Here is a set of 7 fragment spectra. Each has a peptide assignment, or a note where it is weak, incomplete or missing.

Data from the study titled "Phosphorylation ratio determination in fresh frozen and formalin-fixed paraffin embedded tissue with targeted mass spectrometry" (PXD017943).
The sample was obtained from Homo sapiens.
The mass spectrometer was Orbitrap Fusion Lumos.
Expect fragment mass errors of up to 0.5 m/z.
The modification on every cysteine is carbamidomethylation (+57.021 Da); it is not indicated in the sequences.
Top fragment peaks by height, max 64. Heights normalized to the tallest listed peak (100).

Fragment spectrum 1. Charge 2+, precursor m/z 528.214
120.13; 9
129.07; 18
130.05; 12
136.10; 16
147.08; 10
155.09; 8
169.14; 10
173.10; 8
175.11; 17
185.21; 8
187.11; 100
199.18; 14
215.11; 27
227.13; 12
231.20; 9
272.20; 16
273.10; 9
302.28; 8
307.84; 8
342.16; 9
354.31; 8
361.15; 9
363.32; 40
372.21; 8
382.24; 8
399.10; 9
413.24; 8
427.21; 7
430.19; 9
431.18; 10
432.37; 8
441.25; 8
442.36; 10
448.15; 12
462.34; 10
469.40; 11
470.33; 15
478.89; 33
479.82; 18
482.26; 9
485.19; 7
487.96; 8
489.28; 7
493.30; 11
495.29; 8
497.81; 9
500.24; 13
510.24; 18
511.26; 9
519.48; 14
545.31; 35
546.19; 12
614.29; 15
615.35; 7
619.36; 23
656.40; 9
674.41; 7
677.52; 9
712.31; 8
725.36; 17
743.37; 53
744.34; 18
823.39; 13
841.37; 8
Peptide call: DVES(ph)PSWR (secure)
Mods: phosphorylation on S4
Bond coverage: 6 of 7
Neutral mass: 1054.413 Da
Identified fragments:
m/z 175.11: y1
m/z 187.11: a2
m/z 215.11: b2
m/z 307.84: y5-H3PO4²⁺
m/z 361.15: y2
m/z 372.21: y6-H3PO4²⁺
m/z 413.24: b4-H3PO4
m/z 430.19: y3-H2O
m/z 431.18: y3-NH3
m/z 448.15: y3
m/z 478.89: precursor-H3PO4²⁺
m/z 510.24: b5-H3PO4
m/z 519.48: precursor-H2O²⁺
m/z 545.31: y4
m/z 546.19: y4 iso1
m/z 614.29: y5-H3PO4
m/z 615.35: y5-H3PO4 iso1
m/z 712.31: y5
m/z 743.37: y6-H3PO4
m/z 744.34: y6-H3PO4 iso1
m/z 841.37: y6

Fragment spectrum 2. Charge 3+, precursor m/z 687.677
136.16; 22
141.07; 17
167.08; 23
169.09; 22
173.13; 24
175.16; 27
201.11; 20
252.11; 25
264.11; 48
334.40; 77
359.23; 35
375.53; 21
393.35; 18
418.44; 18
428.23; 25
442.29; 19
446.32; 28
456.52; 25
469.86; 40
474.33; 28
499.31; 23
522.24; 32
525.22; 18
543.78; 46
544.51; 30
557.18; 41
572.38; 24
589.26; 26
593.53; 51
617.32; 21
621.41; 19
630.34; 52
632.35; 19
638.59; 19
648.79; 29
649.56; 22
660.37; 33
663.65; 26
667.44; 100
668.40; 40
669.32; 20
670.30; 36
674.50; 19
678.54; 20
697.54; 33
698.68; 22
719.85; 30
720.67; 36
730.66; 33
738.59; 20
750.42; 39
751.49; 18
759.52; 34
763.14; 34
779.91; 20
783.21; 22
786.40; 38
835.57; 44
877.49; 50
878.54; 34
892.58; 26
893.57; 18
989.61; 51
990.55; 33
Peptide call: TSGPLS(ph)PPTGPPGPAPAGPAVR (favoured); alternatively TS(ph)GPLSPPTGPPGPAPAGPAVR (outside chance); alternatively T(ph)SGPLSPPTGPPGPAPAGPAVR (outside chance)
Neutral mass: 2060.009 Da
Identified fragments for the first candidate:
m/z 173.13: y3²⁺
m/z 175.16: y1
m/z 334.40: y7²⁺
m/z 418.44: y9²⁺
m/z 442.29: y4
m/z 499.31: y5
m/z 525.22: b6-H3PO4
m/z 543.78: y12²⁺
m/z 572.38: y13²⁺
m/z 667.44: y7
m/z 668.40: y7 iso1
m/z 719.85: y16²⁺
m/z 738.59: y8
m/z 835.57: y9
m/z 877.49: b10-H3PO4
m/z 878.54: b10-H3PO4 iso1
m/z 892.58: y10
m/z 893.57: y10 iso1
m/z 989.61: y11
m/z 990.55: y11 iso1

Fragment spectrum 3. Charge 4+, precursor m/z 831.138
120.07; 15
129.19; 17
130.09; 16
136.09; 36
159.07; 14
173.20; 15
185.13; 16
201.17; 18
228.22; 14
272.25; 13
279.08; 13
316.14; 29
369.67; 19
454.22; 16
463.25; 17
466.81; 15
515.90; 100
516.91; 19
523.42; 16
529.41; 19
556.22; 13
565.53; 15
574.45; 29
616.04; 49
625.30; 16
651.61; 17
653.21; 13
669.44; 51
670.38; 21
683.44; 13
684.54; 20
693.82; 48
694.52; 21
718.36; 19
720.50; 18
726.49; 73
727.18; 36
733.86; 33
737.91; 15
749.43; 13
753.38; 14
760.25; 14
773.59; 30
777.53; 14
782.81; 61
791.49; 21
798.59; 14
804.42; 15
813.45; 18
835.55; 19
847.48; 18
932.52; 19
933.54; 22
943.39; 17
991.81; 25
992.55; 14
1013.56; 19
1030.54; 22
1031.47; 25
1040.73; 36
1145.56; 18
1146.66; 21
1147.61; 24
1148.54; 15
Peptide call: no peptide assigned
Neutral mass: 3320.523 Da

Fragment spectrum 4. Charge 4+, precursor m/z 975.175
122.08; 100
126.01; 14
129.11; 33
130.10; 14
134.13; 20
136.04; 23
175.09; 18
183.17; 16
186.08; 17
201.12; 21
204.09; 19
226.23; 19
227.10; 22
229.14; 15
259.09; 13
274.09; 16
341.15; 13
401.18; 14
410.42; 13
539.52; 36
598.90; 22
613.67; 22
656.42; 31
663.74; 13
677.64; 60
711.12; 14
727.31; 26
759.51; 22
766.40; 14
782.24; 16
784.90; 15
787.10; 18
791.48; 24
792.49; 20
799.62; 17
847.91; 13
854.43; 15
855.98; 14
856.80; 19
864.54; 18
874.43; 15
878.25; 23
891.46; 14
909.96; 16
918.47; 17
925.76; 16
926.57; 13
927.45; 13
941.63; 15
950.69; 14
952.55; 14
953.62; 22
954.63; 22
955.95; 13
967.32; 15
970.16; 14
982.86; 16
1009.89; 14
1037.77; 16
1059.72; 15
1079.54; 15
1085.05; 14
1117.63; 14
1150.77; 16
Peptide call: RPSPHDEEEFEVEEAAEAQAEPKDGS(ph)PEAPASPER (secure)
Mods: phosphorylation on S26
Bond coverage: 11 of 34
Neutral mass: 3896.671 Da
Identified fragments:
m/z 129.11: a1
m/z 175.09: y1
m/z 226.23: a2
m/z 341.15: b3
m/z 401.18: y3
m/z 539.52: b9²⁺
m/z 656.42: y6
m/z 677.64: b11²⁺
m/z 727.31: y7
m/z 759.51: y14²⁺
m/z 791.48: b13²⁺ or a7
m/z 855.98: b14²⁺
m/z 891.46: b15²⁺
m/z 953.62: y9
m/z 1079.54: y11-H3PO4

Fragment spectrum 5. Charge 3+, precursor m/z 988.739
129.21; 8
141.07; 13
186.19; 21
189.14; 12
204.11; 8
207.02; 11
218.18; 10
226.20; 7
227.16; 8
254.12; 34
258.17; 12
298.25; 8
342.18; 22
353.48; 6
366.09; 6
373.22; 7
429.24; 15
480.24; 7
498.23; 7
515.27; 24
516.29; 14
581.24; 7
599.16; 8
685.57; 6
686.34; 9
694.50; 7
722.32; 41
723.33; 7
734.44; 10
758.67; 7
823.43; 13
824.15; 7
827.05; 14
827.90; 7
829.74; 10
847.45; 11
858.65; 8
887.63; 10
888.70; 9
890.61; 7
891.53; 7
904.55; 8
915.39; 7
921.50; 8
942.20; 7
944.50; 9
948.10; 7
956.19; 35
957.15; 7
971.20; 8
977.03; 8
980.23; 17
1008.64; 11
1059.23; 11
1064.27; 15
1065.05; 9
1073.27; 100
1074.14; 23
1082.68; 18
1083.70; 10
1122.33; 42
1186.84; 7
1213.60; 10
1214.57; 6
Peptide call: none found
Neutral mass: 2963.195 Da

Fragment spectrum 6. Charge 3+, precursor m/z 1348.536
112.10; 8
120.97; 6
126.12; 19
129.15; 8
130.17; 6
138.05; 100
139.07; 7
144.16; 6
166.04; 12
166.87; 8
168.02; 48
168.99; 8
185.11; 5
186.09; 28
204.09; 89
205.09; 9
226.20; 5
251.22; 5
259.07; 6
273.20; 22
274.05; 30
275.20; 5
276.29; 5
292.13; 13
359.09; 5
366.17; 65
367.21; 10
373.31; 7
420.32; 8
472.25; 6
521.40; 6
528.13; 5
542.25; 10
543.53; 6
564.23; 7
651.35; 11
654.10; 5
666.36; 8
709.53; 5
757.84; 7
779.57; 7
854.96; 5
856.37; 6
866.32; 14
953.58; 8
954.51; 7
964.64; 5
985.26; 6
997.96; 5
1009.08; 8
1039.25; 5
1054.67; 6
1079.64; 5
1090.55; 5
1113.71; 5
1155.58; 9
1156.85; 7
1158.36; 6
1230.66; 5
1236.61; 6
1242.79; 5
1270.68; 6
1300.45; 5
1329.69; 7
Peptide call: no peptide assigned
Neutral mass: 4042.586 Da

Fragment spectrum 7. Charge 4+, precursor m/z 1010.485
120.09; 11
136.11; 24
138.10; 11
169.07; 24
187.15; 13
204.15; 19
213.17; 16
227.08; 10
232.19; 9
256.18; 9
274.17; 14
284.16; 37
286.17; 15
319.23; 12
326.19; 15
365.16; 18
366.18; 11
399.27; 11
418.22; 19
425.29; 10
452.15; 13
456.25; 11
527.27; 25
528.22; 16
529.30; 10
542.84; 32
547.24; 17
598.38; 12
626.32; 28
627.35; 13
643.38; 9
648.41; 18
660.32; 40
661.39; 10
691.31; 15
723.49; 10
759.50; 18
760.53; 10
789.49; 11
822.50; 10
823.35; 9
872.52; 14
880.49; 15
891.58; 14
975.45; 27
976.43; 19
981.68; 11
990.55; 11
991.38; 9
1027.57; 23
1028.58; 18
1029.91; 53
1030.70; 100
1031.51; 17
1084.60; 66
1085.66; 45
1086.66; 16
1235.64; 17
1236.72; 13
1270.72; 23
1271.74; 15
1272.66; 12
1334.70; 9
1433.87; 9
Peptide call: not identified
Neutral mass: 4037.911 Da